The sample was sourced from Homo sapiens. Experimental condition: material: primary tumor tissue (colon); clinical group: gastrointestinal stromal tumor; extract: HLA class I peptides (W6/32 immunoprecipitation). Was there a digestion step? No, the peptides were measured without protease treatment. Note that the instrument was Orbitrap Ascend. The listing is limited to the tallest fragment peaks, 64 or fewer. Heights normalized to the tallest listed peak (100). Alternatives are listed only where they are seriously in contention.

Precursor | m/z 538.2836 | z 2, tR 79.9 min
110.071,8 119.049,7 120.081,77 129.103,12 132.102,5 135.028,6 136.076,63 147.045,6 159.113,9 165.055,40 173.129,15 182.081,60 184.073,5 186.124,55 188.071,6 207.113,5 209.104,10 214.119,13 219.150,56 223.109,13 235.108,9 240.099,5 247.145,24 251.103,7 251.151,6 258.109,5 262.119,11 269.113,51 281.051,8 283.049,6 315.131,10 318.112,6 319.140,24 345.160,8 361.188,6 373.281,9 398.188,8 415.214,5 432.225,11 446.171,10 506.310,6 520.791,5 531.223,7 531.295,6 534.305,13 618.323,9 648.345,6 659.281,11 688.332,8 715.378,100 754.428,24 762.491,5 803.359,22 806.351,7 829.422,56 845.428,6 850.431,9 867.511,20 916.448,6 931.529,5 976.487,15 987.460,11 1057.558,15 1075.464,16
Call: VFNPSVLHY (confidence 99%)
Modified residues: none
Formula: C52H74N12O13
Calculated monoisotopic mass: 1074.5498 Da
Precursor mass error: +2.6 ppm
Share of listed intensity explained: 51%
Bonds covered: 8 of 8
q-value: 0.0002
Source protein: Muscleblind-like protein 2 (MBNL2, Q5VZF2)
Location: 293-301
Organism: Homo sapiens
Neutral mass: 1074.553 Da
Order taken from the database: none
Fragment ions:
110.071,8(Imm-H) 119.049,7(n/a) 120.081,77(Imm-F) 129.103,12(n/a) 132.102,5(n/a) 135.028,6(n/a) 136.076,63(Imm-Y) 147.045,6(n/a) 159.113,9(n/a) 165.055,40(n/a) 173.129,15(n/a) 182.081,60(y1) 184.073,5(n/a) 186.124,55(n/a) 188.071,6(n/a) 207.113,5(n/a) 209.104,10(n/a) 214.119,13(n/a) 219.150,56(a2) 223.109,13(n/a) 235.108,9(n/a) 240.099,5(n/a) 247.145,24(b2) 251.103,7(n/a) 251.151,6(internal LH) 258.109,5(n/a) 262.119,11(internal FN) 269.113,51(n/a) 281.051,8(n/a) 283.049,6(n/a) 315.131,10(n/a) 318.112,6(n/a) 319.140,24(y2) 345.160,8(n/a) 361.188,6(b3) 373.281,9(n/a) 398.188,8(n/a) 415.214,5(y7^2) 432.225,11(y3) 446.171,10(n/a) 506.310,6(n/a) 520.791,5(n/a) 531.223,7(n/a) 531.295,6(y4) 534.305,13(internal PSVLH) 618.323,9(y5) 648.345,6(n/a) 659.281,11(n/a) 688.332,8(n/a) 715.378,100(y6) 754.428,24(n/a) 762.491,5(n/a) 803.359,22(n/a) 806.351,7(n/a) 829.422,56(y7) 845.428,6(n/a) 850.431,9(n/a) 867.511,20(n/a) 916.448,6(n/a) 931.529,5(n/a) 976.487,15(y8) 987.460,11(n/a) 1057.558,15(n/a) 1075.464,16(n/a)
Likely interfering peptide: NVMGEQFSY, 2+, precursor 537.73. Ions: b2 214.119, y2 269.113, b3 345.160, b5 531.223, b6 659.281, b7 806.351